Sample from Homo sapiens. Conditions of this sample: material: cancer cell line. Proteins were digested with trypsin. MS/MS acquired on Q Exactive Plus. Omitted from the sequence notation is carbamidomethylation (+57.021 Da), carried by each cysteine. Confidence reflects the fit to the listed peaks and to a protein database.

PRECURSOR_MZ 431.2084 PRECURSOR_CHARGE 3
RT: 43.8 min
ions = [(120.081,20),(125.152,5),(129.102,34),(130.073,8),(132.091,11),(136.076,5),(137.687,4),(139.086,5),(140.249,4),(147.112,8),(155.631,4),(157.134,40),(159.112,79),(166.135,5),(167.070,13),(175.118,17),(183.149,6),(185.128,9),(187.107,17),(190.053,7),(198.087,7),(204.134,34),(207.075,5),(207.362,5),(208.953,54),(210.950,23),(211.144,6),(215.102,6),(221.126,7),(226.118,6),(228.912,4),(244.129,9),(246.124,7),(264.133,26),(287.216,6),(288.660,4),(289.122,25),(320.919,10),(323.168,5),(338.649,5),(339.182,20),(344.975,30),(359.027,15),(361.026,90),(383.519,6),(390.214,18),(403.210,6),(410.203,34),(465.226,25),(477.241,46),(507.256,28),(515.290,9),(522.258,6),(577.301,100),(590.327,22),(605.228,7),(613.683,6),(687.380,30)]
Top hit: DKS[Phospho]PPPLSWGK (confidence 99%)
Chemical formula: C56H87N14O19P
Monoisotopic mass: 1290.6010 Da
Share of listed intensity explained: 28%
Backbone bonds with an ion: 7 of 10
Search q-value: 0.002
Source protein: Protein TASOR (TASOR, Q9UK61)
Location: 1649-1659
Ions assigned: y1-H2O+ (129.102) | y1+ (147.112) | y2-NH3+ (187.107) | y2+ (204.134) | b2-H2O+ (226.118) | b2+ (244.129) | y3+ (390.214) | b4-H3PO4+ (410.203) | y4+ (477.241) | b5-H3PO4+ (507.256) | y5+ (590.327) | b5+ (605.228) | y6+ (687.380)